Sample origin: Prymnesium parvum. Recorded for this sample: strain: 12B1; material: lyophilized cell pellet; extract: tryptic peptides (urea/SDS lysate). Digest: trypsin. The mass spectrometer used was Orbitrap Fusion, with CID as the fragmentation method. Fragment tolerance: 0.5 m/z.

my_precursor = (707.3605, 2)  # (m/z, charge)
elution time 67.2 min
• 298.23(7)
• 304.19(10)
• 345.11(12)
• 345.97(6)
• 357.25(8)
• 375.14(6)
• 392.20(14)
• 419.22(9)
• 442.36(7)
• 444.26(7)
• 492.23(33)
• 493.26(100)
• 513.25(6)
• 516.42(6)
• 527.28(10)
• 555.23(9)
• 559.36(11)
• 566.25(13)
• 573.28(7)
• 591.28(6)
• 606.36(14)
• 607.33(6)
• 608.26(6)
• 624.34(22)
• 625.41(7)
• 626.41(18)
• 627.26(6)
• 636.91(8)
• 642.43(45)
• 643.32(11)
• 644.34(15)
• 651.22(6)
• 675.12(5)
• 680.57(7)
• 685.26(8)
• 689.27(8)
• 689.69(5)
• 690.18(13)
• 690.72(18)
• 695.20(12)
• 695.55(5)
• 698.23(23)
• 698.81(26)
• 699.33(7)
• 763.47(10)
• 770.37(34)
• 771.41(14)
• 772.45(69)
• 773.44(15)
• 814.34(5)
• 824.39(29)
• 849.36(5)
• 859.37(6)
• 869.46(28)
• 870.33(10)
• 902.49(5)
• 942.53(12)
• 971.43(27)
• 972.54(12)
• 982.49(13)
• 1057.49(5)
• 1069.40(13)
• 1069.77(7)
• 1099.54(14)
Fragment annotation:
  392.20 y(4)
  555.23 y(5) +Y
  642.43 y(6) +S
  770.37 y(7) +Q
  869.46 y(8) +V
  982.49 y(9) +L
  492.23 y(9)^2
  1069.40 y(10) +S
  345.11 b(4)
  644.34 b(7) +SLV
  772.45 b(8) +Q
  859.37 b(9) +S
  375.14 y(4)-NH3
  624.34 y(6)-H2O
  527.28 b(6)-H2O
  626.41 b(7)-H2O or y(12)-H2O^2
  698.23 precursor-H2O^2
  625.41 y(6)-H2O M+1
  643.32 y(6) M+1
  771.41 y(7) M+1
  773.44 b(8) M+1
  870.33 y(8) M+1
Sequence: GSSLSLVQSYSASK
Match confidence: very high
Lower-ranked matches: none in contention
PTMs: none; Chemical formula: C60H100N16O23; Calculated monoisotopic mass: 1412.7147 Da; Bond coverage: 7 of 13; Neutral mass: 1412.706 Da; Residues the ladder does not order: G1-L4, S11-K14